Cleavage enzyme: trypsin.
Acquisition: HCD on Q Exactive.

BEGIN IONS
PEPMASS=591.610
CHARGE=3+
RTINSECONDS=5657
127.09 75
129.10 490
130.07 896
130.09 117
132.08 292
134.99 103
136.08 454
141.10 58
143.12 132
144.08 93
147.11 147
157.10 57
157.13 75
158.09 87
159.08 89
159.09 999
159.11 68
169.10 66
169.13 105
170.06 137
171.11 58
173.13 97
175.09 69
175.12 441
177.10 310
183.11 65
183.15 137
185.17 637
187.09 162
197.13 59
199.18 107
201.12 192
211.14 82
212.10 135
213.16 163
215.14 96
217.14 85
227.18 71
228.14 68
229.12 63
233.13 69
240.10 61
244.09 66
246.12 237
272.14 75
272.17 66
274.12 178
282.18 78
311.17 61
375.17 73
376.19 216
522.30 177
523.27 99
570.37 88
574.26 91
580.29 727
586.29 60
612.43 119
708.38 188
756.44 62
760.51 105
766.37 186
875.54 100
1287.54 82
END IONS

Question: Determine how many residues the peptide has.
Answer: 14 amino acid residues.

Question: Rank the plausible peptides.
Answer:
1. VISWYDNEWGFSNR | 0.99

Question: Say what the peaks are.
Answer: 175.12 y1 +R; 376.19 y3 +SN; 523.27 y4 +F; 580.29 y5 +G; 766.37 y6 +W; 1287.54 y10; 213.16 b2 +VI; 158.09 y1-NH3; 272.14 y2-NH3; 375.17 y6-NH3^2; 282.18 b3-H2O; 185.17 a2; 136.08 imm(Y); 159.09 imm(W)

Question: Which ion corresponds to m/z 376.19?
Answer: The peak at m/z 376.19 comes from y3, that is, the last 3 residues (SNR), charge 1+.

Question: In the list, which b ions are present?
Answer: b2.

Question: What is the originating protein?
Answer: Glyceraldehyde-3-phosphate dehydrogenase (Gap, Q1PZ82, Kuenenia stuttgartiensis), residues 309 to 322; the same sequence is also encoded elsewhere (other genes: 1).